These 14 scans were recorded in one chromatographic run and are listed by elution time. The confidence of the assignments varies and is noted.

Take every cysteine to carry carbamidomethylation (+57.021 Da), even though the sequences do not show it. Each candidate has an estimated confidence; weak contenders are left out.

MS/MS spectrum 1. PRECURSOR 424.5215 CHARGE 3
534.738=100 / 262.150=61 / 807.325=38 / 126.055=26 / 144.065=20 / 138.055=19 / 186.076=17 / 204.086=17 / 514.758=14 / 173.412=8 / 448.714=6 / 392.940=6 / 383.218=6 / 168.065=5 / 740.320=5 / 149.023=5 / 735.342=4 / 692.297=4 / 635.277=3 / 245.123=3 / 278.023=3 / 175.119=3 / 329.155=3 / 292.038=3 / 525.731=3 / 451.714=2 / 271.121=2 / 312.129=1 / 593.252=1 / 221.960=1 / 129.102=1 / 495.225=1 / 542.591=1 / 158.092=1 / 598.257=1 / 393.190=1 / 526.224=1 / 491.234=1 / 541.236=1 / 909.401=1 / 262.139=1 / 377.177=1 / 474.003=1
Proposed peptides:
* GDRFSEDSR, carrying O-linked sugar of composition HexNAc1 (+203.079 Da) at an undetermined site [very likely]
Marked peaks: 138.055 [oxonium HexNAc fragment] | 144.065 [oxonium HexNAc fragment] | 158.092 [y1-NH3] | 168.065 [oxonium HexNAc-2H2O] | 175.119 [y1] | 186.076 [oxonium HexNAc-H2O] | 204.086 [oxonium HexNAc] | 245.123 [y2-NH3] | 262.150 [y2] | 312.129 [b3-NH3] | 329.155 [b3] | 377.177 [y3] | 448.714 [y7²⁺] | 534.738 [Y0²⁺] | 593.252 [y5] | 692.297 [b6] | 740.320 [y6] | 807.325 [b7]

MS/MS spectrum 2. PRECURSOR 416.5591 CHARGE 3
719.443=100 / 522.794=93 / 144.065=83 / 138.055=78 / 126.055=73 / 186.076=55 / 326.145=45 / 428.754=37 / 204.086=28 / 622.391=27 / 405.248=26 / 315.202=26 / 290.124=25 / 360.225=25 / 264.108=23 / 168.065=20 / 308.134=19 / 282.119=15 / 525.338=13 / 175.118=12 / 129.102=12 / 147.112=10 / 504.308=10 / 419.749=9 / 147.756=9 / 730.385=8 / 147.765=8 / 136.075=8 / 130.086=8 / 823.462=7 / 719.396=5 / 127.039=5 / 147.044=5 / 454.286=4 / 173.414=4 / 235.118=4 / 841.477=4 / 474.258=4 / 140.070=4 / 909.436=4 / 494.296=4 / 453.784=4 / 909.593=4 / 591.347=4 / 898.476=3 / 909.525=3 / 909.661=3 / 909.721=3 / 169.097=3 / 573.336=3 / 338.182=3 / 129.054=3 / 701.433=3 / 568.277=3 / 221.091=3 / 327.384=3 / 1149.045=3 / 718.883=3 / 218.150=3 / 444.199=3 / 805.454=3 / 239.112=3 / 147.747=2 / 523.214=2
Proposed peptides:
* STHPPPLPAK with O-linked sugar of composition HexNAc1 (+203.079 Da) (unlocalised) [very likely]
Marked peaks: 129.102 [y1-H2O] | 130.086 [y1-NH3] | 138.055 [oxonium HexNAc fragment] | 144.065 [oxonium HexNAc fragment] | 147.112 [y1] | 168.065 [oxonium HexNAc-2H2O] | 169.097 [int(PA)] | 186.076 [oxonium HexNAc-H2O] | 204.086 [oxonium HexNAc] | 218.150 [y2] | 235.118 [int(HP)] | 239.112 [int(TH)] | 308.134 [b3-H2O] | 315.202 [y3] | 326.145 [b3] | 360.225 [y7²⁺] | 405.248 [int(PPPL)] | 428.754 [y8²⁺] | 522.794 [Y0²⁺] | 525.338 [y5] | 573.336 [int(PPPLPA)] | 622.391 [y6] | 719.443 [y7] | 730.385 [b7] | 898.476 [b9]

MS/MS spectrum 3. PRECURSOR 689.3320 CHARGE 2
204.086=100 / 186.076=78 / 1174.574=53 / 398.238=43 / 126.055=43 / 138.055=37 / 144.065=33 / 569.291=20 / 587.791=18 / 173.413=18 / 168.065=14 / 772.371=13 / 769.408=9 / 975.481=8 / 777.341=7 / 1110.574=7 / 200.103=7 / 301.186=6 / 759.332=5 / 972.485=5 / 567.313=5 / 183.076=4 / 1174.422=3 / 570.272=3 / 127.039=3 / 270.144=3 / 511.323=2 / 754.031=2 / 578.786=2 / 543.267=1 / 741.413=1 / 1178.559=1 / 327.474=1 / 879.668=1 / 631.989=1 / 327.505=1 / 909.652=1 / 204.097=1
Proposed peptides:
* AQSM(ox)ETLPPGK, carrying O-linked sugar of composition HexNAc1 (+203.079 Da) at an undetermined site [very likely]
Marked peaks: 138.055 [oxonium HexNAc fragment] | 144.065 [oxonium HexNAc fragment] | 168.065 [oxonium HexNAc-2H2O] | 183.076 [b2-NH3] | 186.076 [oxonium HexNAc-H2O] | 200.103 [b2] | 204.086 [oxonium HexNAc] | 301.186 [y3] | 398.238 [y4] | 511.323 [y5] | 543.267 [y10-H2O²⁺] | 587.791 [Y0²⁺] | 741.413 [y7] | 759.332 [b7-H2O] | 777.341 [b7] | 975.481 [y9] | 1174.574 [Y0]

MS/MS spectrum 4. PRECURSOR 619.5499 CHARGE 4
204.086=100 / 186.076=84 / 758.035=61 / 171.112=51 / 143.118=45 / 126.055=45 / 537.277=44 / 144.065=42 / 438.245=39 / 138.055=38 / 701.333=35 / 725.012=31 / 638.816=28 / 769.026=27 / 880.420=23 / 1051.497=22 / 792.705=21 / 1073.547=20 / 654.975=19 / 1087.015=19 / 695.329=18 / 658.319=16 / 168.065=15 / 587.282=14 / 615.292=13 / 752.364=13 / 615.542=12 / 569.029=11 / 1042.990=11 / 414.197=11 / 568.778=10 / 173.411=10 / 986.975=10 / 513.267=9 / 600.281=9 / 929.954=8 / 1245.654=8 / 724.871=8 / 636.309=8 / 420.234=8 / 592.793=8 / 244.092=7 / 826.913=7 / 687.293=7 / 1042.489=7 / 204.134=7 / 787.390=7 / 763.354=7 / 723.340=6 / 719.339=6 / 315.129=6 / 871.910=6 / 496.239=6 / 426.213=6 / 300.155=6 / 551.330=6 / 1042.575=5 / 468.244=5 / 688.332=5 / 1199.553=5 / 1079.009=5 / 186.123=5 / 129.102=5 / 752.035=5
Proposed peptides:
* VAENVADKNEEPSSNHIPHGK with O-linked sugar of composition HexNAc1 (+203.079 Da); the site is not settled [very likely]
Marked peaks: 129.102 [y1-H2O] | 138.055 [oxonium HexNAc fragment] | 143.118 [a2] | 144.065 [oxonium HexNAc fragment] | 168.065 [oxonium HexNAc-2H2O] | 171.112 [b2] | 186.076 [oxonium HexNAc-H2O] | 186.123 [y2-H2O] | 204.086 [oxonium HexNAc] | 204.134 [y2] | 244.092 [int(EN)] | 300.155 [b3] | 315.129 [int(AEN)] | 414.197 [b4] | 420.234 [y4-H2O] | 438.245 [y4] | 496.239 [b5-NH3] | 513.267 [b5] | 537.277 [y10²⁺] | 551.330 [y5] | 568.778 [Y0⁴⁺] | 569.029 [Y0⁴⁺+i] | 587.282 [y16³⁺] | 592.793 [y11-H2O²⁺] | 600.281 [b11²⁺] | 636.309 [int(PSSNHI)] | 658.319 [y18³⁺] | 701.333 [y19³⁺] | 723.340 [y13²⁺] | 725.012 [y20³⁺] | 758.035 [Y0³⁺] | 787.390 [y14²⁺] | 871.910 [y16-NH3²⁺] | 880.420 [y16²⁺] | 929.954 [y17²⁺] | 986.975 [y18²⁺] | 1042.489 [y19-H2O²⁺] | 1042.990 [y19-NH3²⁺] | 1051.497 [y19²⁺] | 1073.547 [y10] | 1087.015 [y20²⁺] | 1199.553 [b11]

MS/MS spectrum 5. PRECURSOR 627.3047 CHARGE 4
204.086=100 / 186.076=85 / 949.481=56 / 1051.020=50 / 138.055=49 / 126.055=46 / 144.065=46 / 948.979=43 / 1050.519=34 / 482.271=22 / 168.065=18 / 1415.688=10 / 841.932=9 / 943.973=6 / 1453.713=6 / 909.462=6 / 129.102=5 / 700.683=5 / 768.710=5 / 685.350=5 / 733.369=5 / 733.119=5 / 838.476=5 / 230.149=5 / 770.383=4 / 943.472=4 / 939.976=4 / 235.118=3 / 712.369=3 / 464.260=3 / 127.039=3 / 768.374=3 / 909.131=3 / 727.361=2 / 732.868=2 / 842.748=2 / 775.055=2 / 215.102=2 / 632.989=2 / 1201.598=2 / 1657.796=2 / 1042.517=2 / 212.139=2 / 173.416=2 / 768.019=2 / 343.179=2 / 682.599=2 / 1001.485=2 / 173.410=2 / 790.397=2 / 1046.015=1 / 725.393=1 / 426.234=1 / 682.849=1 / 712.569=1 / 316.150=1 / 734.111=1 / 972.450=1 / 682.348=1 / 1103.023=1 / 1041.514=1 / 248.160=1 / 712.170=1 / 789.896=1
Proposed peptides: no peptide assigned

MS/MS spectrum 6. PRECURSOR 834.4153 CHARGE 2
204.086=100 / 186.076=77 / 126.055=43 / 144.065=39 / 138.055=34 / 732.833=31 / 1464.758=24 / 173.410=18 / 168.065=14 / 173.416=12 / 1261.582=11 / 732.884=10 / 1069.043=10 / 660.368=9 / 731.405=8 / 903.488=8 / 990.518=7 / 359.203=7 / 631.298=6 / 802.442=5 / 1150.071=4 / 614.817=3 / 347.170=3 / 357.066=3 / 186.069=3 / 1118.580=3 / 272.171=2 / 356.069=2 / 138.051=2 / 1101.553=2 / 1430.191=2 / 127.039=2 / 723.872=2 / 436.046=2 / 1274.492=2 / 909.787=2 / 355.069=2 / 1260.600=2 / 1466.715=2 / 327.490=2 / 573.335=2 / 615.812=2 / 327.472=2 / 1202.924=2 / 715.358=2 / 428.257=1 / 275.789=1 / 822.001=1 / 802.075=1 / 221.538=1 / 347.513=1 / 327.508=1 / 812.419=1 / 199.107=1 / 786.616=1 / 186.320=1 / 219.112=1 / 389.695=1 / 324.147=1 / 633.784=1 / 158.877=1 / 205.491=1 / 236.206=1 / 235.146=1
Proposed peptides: not identified

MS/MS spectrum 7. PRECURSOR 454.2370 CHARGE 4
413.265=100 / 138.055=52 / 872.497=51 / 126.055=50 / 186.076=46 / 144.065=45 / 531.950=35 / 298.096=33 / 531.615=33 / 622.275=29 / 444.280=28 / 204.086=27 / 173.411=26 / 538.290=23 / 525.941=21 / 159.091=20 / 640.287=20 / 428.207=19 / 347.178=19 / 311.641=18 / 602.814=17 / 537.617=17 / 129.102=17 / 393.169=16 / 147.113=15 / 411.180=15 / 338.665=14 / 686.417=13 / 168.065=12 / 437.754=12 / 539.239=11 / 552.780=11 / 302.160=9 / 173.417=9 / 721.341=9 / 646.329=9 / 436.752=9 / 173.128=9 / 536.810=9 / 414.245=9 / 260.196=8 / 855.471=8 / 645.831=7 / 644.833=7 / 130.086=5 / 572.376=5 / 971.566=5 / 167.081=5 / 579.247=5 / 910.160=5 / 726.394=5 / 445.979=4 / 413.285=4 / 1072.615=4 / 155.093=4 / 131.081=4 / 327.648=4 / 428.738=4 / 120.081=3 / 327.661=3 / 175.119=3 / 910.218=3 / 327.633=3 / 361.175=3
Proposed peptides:
* HCLQTVWNKPTVK and O-linked sugar of composition HexNAc1 (+203.079 Da), position not fixed by the fragments [very likely]
Marked peaks: 129.102 [y1-H2O] | 130.086 [y1-NH3] | 138.055 [oxonium HexNAc fragment] | 144.065 [oxonium HexNAc fragment] | 147.113 [y1] | 159.091 [Imm-W] | 168.065 [oxonium HexNAc-2H2O] | 186.076 [oxonium HexNAc-H2O] | 204.086 [oxonium HexNAc] | 298.096 [b2] | 311.641 [b5-H2O²⁺] | 361.175 [b6-H2O²⁺] | 393.169 [b3-H2O] | 411.180 [b3] | 436.752 [y7²⁺] | 444.280 [y4] | 536.810 [y9²⁺] | 537.617 [Y0³⁺] | 539.239 [b4] | 572.376 [y5] | 622.275 [b5-H2O] | 640.287 [b5] | 686.417 [y6] | 721.341 [b6-H2O] | 855.471 [y7-NH3] | 872.497 [y7] | 971.566 [y8] | 1072.615 [y9]

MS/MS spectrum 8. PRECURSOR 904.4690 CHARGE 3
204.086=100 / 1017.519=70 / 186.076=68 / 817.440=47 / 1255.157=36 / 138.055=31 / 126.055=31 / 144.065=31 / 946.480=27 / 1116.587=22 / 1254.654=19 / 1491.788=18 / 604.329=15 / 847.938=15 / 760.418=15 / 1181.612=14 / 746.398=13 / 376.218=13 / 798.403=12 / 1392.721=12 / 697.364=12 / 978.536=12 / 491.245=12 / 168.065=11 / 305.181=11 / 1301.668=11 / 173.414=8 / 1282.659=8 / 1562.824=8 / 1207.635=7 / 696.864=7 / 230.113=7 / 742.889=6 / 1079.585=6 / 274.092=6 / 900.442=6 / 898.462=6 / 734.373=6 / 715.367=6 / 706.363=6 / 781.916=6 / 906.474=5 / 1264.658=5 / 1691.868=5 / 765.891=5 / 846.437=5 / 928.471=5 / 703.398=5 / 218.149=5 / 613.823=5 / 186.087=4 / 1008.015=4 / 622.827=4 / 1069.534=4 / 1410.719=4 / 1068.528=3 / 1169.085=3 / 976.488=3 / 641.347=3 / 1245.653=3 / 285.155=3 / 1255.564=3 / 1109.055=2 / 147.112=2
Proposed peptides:
* SPRPTSAPAITQGQVAEGGVLDASAK with O-linked sugar of composition HexNAc1 (+203.079 Da) (unlocalised) [very likely]
Marked peaks: 138.055 [oxonium HexNAc fragment] | 144.065 [oxonium HexNAc fragment] | 147.112 [y1] | 168.065 [oxonium HexNAc-2H2O] | 186.076 [oxonium HexNAc-H2O] | 186.087 [int(QG)] | 204.086 [oxonium HexNAc] | 218.149 [y2] | 230.113 [int(TQ)] | 285.155 [int(GQV)] | 305.181 [y3] | 376.218 [y4] | 491.245 [y5] | 604.329 [y6] | 613.823 [y13-H2O²⁺] | 622.827 [y13²⁺] | 696.864 [b14²⁺] | 697.364 [b7] | 703.398 [y7] | 706.363 [y15-H2O²⁺] | 715.367 [y15²⁺] | 746.398 [b15²⁺] | 760.418 [y8] | 765.891 [y16²⁺] | 781.916 [b16²⁺] | 817.440 [y9] | 846.437 [b17²⁺] | 906.474 [y19²⁺] | 928.471 [y10-H2O] | 946.480 [y10] | 978.536 [b10] | 1017.519 [y11] | 1079.585 [b11] | 1116.587 [y12] | 1207.635 [b12] | 1254.654 [Y0²⁺] | 1255.157 [Y0²⁺+i] | 1264.658 [b13] | 1301.668 [y14] | 1392.721 [b14] | 1491.788 [b15] | 1562.824 [b16] | 1691.868 [b17]

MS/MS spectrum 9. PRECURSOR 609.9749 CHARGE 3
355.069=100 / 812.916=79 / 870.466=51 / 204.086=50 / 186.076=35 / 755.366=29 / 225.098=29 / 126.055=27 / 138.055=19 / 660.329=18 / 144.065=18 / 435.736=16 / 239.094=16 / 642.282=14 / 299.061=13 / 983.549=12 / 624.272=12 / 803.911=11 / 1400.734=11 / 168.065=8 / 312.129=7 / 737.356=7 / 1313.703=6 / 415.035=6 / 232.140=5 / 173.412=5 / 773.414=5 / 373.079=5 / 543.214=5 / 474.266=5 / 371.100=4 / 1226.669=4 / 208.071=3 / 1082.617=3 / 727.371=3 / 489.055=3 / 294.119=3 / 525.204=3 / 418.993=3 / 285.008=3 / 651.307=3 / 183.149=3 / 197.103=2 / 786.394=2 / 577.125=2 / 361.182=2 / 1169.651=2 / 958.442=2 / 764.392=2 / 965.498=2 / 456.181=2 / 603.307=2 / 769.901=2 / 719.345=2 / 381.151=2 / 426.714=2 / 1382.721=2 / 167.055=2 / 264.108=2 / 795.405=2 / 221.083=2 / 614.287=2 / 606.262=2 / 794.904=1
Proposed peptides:
* SHSSGSVLPLGELEGR with O-linked sugar of composition HexNAc1 (+203.079 Da) (unlocalised) [very likely]
Marked peaks: 138.055 [oxonium HexNAc fragment] | 144.065 [oxonium HexNAc fragment] | 168.065 [oxonium HexNAc-2H2O] | 186.076 [oxonium HexNAc-H2O] | 197.103 [a2] | 204.086 [oxonium HexNAc] | 225.098 [b2] | 232.140 [y2] | 294.119 [b3-H2O] | 312.129 [b3] | 361.182 [y3] | 381.151 [b4-H2O] | 426.714 [b9²⁺] | 435.736 [y8²⁺] | 456.181 [b5] | 474.266 [y4] | 525.204 [b6-H2O] | 543.214 [b6] | 603.307 [y5] | 614.287 [a7] | 624.272 [b7-H2O] | 642.282 [b7] | 660.329 [y6] | 727.371 [a8] | 737.356 [b8-H2O] | 755.366 [b8] | 773.414 [y7] | 812.916 [Y0²⁺] | 870.466 [y8] | 965.498 [b10] | 983.549 [y9] | 1082.617 [y10] | 1169.651 [y11] | 1226.669 [y12] | 1313.703 [y13] | 1382.721 [y14-H2O] | 1400.734 [y14]

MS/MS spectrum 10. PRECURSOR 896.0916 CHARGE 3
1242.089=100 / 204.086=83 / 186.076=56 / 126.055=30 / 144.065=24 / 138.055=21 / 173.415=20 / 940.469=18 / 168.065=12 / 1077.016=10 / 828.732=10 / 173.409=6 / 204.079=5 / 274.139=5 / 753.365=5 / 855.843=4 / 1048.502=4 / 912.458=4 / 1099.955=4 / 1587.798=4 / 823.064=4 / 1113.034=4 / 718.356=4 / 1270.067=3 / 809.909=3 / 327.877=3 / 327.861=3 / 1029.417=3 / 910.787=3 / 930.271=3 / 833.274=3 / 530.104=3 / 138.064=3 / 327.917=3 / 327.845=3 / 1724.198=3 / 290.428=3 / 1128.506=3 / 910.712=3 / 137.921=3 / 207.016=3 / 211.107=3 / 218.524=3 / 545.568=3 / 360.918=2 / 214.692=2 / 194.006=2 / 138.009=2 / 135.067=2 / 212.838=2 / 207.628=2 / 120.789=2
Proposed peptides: no reliable match

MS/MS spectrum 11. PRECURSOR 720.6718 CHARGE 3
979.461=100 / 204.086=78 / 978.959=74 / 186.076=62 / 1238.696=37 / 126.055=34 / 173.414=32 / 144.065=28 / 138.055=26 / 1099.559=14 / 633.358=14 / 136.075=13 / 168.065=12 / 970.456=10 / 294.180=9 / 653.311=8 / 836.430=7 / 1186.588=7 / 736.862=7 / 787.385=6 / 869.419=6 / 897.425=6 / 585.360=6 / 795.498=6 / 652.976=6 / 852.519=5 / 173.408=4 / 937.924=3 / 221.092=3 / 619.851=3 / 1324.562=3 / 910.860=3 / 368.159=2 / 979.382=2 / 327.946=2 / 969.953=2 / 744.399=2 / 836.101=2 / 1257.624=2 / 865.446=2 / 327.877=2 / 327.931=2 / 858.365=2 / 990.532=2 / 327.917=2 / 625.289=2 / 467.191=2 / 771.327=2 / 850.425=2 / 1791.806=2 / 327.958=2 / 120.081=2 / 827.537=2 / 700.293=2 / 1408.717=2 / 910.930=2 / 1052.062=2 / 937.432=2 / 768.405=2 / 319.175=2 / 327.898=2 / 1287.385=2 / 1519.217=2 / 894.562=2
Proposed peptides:
* YGYTSQASPHTMPLEFK plus O-linked sugar of composition HexNAc1 (+203.079 Da), site not determined [very likely]
Marked peaks: 120.081 [Imm-F] | 136.075 [Imm-Y] | 138.055 [oxonium HexNAc fragment] | 144.065 [oxonium HexNAc fragment] | 168.065 [oxonium HexNAc-2H2O] | 186.076 [oxonium HexNAc-H2O] | 204.086 [oxonium HexNAc] | 221.092 [b2] | 294.180 [y2] | 467.191 [b4-H2O] | 633.358 [y5] | 652.976 [Y0³⁺] | 653.311 [Y0³⁺+i] | 700.293 [b6] | 736.862 [y13²⁺] | 771.327 [b7] | 787.385 [y14²⁺] | 858.365 [b8] | 865.446 [y7] | 897.425 [y16²⁺] | 978.959 [Y0²⁺] | 979.461 [Y0²⁺+i] | 1099.559 [y9] | 1186.588 [y10] | 1257.624 [y11] | 1324.562 [b12]

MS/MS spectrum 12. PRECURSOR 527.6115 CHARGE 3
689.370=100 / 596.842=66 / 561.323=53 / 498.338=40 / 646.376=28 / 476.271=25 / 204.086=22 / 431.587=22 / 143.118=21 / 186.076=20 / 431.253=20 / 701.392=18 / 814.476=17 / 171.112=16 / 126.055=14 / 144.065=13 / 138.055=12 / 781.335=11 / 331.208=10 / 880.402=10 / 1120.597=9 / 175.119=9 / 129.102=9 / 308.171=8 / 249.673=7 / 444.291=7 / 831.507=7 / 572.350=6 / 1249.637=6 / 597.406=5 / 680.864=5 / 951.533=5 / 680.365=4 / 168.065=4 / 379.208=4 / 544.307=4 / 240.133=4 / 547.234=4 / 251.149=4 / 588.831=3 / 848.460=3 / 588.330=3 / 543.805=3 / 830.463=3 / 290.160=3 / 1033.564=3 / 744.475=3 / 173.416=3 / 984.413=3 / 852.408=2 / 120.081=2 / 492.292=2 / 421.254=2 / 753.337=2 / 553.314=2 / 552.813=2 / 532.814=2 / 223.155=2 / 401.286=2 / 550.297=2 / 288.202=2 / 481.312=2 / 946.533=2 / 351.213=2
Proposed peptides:
* KESSDSFVPLLR, carrying O-linked sugar of composition HexNAc1 (+203.079 Da) at an undetermined site [very likely]
Marked peaks: 120.081 [Imm-F] | 138.055 [oxonium HexNAc fragment] | 144.065 [oxonium HexNAc fragment] | 168.065 [oxonium HexNAc-2H2O] | 175.119 [y1] | 186.076 [oxonium HexNAc-H2O] | 204.086 [oxonium HexNAc] | 240.133 [b2-H2O] | 249.673 [y4²⁺] | 288.202 [y2] | 401.286 [y3] | 481.312 [y4-NH3] | 498.338 [y4] | 547.234 [b5] | 597.406 [y5] | 689.370 [Y0²⁺] | 744.475 [y6] | 753.337 [a7] | 781.335 [b7] | 814.476 [y7-NH3] | 831.507 [y7] | 852.408 [a8] | 880.402 [b8] | 946.533 [y8] | 1033.564 [y9] | 1120.597 [y10] | 1249.637 [y11]

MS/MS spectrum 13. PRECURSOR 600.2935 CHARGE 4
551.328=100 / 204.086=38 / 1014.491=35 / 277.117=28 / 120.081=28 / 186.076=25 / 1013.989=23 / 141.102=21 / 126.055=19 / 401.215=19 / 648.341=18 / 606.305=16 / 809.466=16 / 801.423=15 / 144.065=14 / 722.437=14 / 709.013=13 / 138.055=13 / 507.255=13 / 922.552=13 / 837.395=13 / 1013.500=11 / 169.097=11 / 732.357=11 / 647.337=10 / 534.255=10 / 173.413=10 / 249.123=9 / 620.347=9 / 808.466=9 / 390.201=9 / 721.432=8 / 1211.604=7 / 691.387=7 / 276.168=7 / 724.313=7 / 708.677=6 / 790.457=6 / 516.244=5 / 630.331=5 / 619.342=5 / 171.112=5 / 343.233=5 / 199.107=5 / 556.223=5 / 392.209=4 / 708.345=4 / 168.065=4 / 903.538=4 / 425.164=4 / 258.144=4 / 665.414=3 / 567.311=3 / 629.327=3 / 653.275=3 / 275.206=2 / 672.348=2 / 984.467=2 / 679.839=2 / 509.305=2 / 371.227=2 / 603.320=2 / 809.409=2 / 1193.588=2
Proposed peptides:
* APPDDLDLFPT(O-HexNAc1)PDPHYEKK [very likely]
Calculated mass: 2397.1376 Da
Precursor mass error: +3.0 ppm
Protein: Heparan-sulfate 6-O-sulfotransferase 1 (HS6ST1, O60243)
Residues the ladder does not order: P3-D7, P10-T11, P12-D13, P14-H15, Y16-E17
Marked peaks: 120.081 [Imm-F] | 138.055 [oxonium HexNAc fragment] | 141.102 [a2] | 144.065 [oxonium HexNAc fragment] | 168.065 [oxonium HexNAc-2H2O] | 169.097 [b2] | 171.112 [int(PT-CO)] | 186.076 [oxonium HexNAc-H2O] | 199.107 [int(PT)] | 204.086 [oxonium HexNAc] | 258.144 [int(EK)] | 275.206 [y2] | 392.209 [y6-H2O²⁺] | 401.215 [y6²⁺] | 425.164 [int(PPDD)] | 507.255 [y8²⁺] | 556.223 [int(PDDLD)] | 567.311 [y4] | 606.305 [y10²⁺] | 653.275 [int(PPDDLD)] | 679.839 [y11²⁺] | 708.677 [y18³⁺] | 709.013 [y18³⁺+i] | 724.313 [b7] | 732.357 [Y0³⁺] | 801.423 [y6] | 837.395 [b8] | 984.467 [b9] | 1013.500 [y8] | 1013.989 [y17²⁺] | 1014.491 [y17²⁺+i] | 1193.588 [y10-H2O] | 1211.604 [y10]

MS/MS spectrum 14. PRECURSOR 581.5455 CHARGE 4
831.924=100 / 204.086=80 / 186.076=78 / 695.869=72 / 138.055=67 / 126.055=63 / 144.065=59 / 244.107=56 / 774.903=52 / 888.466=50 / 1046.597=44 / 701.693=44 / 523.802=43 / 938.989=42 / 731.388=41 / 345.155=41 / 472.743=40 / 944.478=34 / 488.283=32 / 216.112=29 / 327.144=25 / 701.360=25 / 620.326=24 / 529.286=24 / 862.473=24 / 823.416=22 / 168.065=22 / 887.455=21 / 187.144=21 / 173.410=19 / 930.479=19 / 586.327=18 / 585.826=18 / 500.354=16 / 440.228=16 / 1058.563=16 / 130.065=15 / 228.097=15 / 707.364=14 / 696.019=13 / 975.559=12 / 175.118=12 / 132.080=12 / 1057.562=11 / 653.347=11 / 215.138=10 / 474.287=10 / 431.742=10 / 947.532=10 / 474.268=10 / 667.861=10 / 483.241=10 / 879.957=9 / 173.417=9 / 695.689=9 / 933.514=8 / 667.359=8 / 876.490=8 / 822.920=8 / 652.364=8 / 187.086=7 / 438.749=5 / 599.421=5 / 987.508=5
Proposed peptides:
* GWTLNSAGYLLGPHAVGNHR, carrying O-linked sugar of composition HexNAc1 (+203.079 Da) at an undetermined site [very likely]
Marked peaks: 138.055 [oxonium HexNAc fragment] | 144.065 [oxonium HexNAc fragment] | 168.065 [oxonium HexNAc-2H2O] | 175.118 [y1] | 186.076 [oxonium HexNAc-H2O] | 187.144 [int(TL-CO)] | 204.086 [oxonium HexNAc] | 215.138 [int(TL)] | 216.112 [a2] | 244.107 [b2] | 327.144 [b3-H2O] | 345.155 [b3] | 440.228 [b4-H2O] | 472.743 [y9²⁺] | 483.241 [y4] | 529.286 [y10²⁺] | 585.826 [y11²⁺] | 586.327 [y11²⁺+i] | 653.347 [y6] | 667.359 [y12²⁺] | 667.861 [y12²⁺+i] | 695.869 [y13²⁺] | 707.364 [Y0³⁺] | 731.388 [y14²⁺] | 774.903 [y15²⁺] | 822.920 [y16-H2O²⁺] | 823.416 [y16-NH3²⁺] | 831.924 [y16²⁺] | 879.957 [y17-NH3²⁺] | 887.455 [y8] | 888.466 [y17²⁺] | 930.479 [y18-NH3²⁺] | 938.989 [y18²⁺] | 944.478 [y9] | 1057.562 [y10]

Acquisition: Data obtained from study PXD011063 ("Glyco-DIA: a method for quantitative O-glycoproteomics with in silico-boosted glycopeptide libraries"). Biological source: Homo sapiens. Conditions of this sample: material: cells; extract: tryptic digest, VVA lectin enrichment (Tn glycopeptides). Enzyme: trypsin. Acquisition: HCD on Orbitrap Fusion.